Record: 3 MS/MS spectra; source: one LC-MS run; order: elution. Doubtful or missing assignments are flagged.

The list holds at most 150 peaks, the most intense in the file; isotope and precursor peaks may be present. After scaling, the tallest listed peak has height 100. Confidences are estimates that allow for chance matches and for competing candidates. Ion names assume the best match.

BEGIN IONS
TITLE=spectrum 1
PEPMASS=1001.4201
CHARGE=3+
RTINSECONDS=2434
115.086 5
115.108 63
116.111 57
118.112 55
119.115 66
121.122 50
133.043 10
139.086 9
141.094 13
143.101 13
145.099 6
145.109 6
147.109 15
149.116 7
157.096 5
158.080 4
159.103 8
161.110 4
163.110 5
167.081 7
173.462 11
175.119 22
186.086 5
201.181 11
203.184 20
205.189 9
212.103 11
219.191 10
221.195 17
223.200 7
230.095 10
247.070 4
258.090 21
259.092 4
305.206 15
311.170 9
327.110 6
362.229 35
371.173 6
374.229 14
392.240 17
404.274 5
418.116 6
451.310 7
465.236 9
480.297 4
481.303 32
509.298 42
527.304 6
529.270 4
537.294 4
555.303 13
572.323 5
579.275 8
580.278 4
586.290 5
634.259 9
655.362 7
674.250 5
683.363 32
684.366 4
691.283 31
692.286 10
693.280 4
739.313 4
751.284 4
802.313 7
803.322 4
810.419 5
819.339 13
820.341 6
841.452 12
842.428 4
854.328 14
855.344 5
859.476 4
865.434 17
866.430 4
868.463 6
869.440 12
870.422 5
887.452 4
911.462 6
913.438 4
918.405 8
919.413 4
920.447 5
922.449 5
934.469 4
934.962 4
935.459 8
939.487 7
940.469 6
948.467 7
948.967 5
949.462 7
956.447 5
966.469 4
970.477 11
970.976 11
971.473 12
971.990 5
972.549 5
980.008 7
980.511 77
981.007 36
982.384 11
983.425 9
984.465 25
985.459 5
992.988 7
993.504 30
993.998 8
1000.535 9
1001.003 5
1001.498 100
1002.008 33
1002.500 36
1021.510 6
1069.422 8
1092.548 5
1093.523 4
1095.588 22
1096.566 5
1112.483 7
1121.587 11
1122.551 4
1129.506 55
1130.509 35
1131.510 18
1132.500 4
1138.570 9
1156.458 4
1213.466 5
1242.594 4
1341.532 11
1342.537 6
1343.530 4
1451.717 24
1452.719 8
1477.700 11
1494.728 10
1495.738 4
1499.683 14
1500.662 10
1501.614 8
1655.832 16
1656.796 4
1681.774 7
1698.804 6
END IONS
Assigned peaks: 115.108 (reporter ion), 116.111 (reporter ion), 118.112 (reporter ion), 119.115 (reporter ion), 121.122 (reporter ion), 133.043 (imm(C(cam))), 175.119 (y1), 311.170 (int(PNV)), 371.173 (int(PC[+57.0215]L)), 418.116 (int(C[+57.0215]PC[+57.0215])), 465.236 (b1), 579.275 (b2), 580.278 (b2 isotope), 634.259 (y5), 674.250 (y6-NH3), 691.283 (y6), 692.286 (y6 isotope), 739.313 (b3), 802.313 (y7-NH3), 803.322 (y7-NH3 isotope), 819.339 (y7), 820.341 (y7 isotope), 854.328 (b4), 918.405 (y8), 919.413 (y8 isotope), 982.384 (b5), 1069.422 (b6), 1112.483 (y10-NH3), 1129.506 (y10), 1130.509 (y10 isotope), 1131.510 (y10 2nd isotope), 1156.458 (b7), 1213.466 (b8), 1242.594 (y11), 1341.532 (b9), 1342.537 (b9 isotope), 1343.530 (b9 2nd isotope), 1499.683 (y13)
Proposed sequence: [+304.2054]-C[+57.0215]NC[+57.0215]DQSSGQC[+57.0215]PC[+57.0215]LPNVQGPSC[+57.0215]DR via the M+2 peak
Confidence: 0.99
Other contenders: none close

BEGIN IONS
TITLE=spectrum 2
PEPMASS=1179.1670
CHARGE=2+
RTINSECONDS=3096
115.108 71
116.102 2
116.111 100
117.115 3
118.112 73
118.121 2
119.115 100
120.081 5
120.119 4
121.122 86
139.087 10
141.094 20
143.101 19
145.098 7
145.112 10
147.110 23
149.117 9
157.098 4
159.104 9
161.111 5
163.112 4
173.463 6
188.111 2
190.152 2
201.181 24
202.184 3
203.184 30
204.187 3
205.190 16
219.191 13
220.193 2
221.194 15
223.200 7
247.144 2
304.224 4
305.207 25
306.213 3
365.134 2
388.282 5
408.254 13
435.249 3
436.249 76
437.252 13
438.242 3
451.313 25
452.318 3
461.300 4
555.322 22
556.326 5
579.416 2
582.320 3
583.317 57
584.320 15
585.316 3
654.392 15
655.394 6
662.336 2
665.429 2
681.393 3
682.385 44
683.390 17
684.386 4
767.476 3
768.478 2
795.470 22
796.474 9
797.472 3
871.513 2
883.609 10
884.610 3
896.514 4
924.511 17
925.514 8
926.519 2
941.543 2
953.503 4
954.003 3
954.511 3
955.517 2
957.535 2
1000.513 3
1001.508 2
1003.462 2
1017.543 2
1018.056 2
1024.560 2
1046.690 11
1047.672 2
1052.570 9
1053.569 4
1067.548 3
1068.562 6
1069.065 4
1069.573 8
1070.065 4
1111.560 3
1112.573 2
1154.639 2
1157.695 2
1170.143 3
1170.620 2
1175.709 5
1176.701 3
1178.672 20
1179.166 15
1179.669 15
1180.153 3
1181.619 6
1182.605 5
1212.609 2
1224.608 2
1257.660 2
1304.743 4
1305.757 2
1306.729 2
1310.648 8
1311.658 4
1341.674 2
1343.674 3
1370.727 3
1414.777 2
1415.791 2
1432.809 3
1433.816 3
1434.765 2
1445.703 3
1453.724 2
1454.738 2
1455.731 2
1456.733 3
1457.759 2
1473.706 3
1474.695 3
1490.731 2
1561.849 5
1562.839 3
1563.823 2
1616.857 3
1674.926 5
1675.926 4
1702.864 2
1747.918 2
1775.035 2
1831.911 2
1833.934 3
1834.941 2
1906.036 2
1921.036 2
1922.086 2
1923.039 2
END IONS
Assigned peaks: 115.108 (reporter ion), 116.102 (reporter ion), 116.111 (reporter ion), 117.115 (reporter ion), 118.112 (reporter ion), 118.121 (reporter ion), 119.115 (reporter ion), 120.119 (reporter ion), 121.122 (reporter ion), 305.207 (intact tag), 306.213 (intact tag isotope), 451.313 (y1), 452.318 (y1 isotope), 883.609 (y2), 884.610 (y2 isotope), 953.503 (b10^2), 954.003 (b10^2 isotope), 954.511 (b10^2 2nd isotope), 1052.570 (b6), 1053.569 (b6 isotope), 1157.695 (y4-H2O), 1170.143 (parent-NH3^2), 1175.709 (y4), 1181.619 (b7), 1304.743 (y5), 1305.757 (y5 isotope), 1310.648 (b8), 1311.658 (b8 isotope), 1473.706 (b9)
Proposed sequence: [+304.2054]-TLIPC[+57.0215]YEEYK[+304.2054]K[+304.2054] via the M+1 peak
Confidence: 0.55
Other contenders: something unlisted, probability 0.45

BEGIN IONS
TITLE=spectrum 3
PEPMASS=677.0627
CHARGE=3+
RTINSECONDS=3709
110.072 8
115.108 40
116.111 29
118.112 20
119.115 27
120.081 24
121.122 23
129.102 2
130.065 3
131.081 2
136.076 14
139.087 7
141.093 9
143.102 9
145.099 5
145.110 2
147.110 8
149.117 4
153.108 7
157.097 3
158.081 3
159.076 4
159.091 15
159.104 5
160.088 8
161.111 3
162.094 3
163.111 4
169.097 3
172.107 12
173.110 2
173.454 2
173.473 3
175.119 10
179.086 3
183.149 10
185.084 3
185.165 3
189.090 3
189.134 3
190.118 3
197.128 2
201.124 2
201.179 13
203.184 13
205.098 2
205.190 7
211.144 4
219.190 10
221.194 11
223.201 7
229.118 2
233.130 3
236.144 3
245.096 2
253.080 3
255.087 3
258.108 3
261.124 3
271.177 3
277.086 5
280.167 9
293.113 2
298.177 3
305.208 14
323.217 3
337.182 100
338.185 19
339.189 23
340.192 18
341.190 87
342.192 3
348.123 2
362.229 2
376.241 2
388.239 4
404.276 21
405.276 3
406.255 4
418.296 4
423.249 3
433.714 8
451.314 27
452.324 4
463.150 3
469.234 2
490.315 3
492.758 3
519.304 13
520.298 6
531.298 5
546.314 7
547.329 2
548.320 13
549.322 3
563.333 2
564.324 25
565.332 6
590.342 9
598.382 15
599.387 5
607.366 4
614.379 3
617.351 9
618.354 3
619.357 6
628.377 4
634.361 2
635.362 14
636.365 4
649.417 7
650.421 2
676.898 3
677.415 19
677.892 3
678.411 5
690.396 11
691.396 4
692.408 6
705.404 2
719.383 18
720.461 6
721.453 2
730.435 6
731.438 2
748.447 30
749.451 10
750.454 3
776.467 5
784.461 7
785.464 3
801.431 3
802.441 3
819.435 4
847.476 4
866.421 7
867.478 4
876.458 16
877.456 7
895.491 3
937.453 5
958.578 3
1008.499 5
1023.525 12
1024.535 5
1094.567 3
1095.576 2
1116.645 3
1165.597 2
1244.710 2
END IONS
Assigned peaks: 115.108 (reporter ion), 116.111 (reporter ion), 118.112 (reporter ion), 119.115 (reporter ion), 121.122 (reporter ion), 159.091 (imm(W)), 305.208 (intact tag), 404.276 (b1), 405.276 (b1 isotope), 451.314 (y1), 598.382 (y2), 599.387 (y2 isotope), 607.366 (a4), 617.351 (b4-H2O), 618.354 (b4-H2O isotope), 635.362 (b4), 636.365 (b4 isotope), 730.435 (b5-H2O), 731.438 (b5-H2O isotope), 748.447 (b5), 749.451 (b5 isotope), 750.454 (b5 2nd isotope), 784.461 (y3), 785.464 (y3 isotope), 895.491 (y4-NH3), 958.578 (b7), 1116.645 (b9), 1244.710 (b10)
Proposed sequence: [+304.2054]-VSGSLPISAQWFK[+304.2054] via the M+1 peak
Confidence: 0.99
Other contenders: none close

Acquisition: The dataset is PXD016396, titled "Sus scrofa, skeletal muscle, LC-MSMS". The sample was sourced from Sus scrofa domesticus. The sample: run type: fraction series; strain: Duroc x Landrace x Large White crossbred; material: longissimus dorsi skeletal muscle; multiplexed diets: control (1.31% lysine), lysine deficiency (0.83% lysine), lysine rescue, pooled reference; fraction: 12. The digestion used trypsin. The spectra come from Orbitrap Fusion, and fragmentation was by HCD.